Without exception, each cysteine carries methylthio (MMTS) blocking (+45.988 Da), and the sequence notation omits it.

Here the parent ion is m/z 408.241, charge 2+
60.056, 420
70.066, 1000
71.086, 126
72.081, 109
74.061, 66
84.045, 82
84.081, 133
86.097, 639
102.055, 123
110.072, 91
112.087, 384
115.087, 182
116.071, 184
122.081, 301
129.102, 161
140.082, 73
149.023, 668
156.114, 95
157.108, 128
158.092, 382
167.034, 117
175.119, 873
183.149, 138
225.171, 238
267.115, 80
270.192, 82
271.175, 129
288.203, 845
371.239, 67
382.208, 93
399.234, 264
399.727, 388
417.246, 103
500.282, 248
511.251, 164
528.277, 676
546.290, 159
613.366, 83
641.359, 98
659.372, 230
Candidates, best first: {"AAQKEIR": 0.45, "KAAQELR": 0.15}
More than one peptide fits the precursor and some of the fragments.
Labelled peaks (best match): {"84.045": "immonium E-H2O", "84.081": "immonium K-NH3", "86.097": "immonium L/I", "102.055": "immonium E", "112.087": "immonium R-NH3", "115.087": "a2", "157.108": "y1-H2O", "158.092": "y1-NH3", "175.119": "y1", "270.192": "y2-H2O", "271.175": "y2-NH3", "288.203": "y2", "371.239": "a4", "382.208": "b4-NH3", "399.234": "b4", "399.727": "precursor-NH3++", "417.246": "y3", "500.282": "a5", "511.251": "b5-NH3", "528.277": "b5", "613.366": "a6", "641.359": "b6"}

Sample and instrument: The sample material stems from Homo sapiens. Recorded for this sample: strain: MV4-11; material: nuclear extract of leukemia cells; treatment: anti-BRD4 pull-down; extract: BRD4 immunopurification, on-bead digest. Proteins were subjected to digestion with trypsin. The peptide ions were fragmented by HCD; the mass spectrometer was Q Exactive.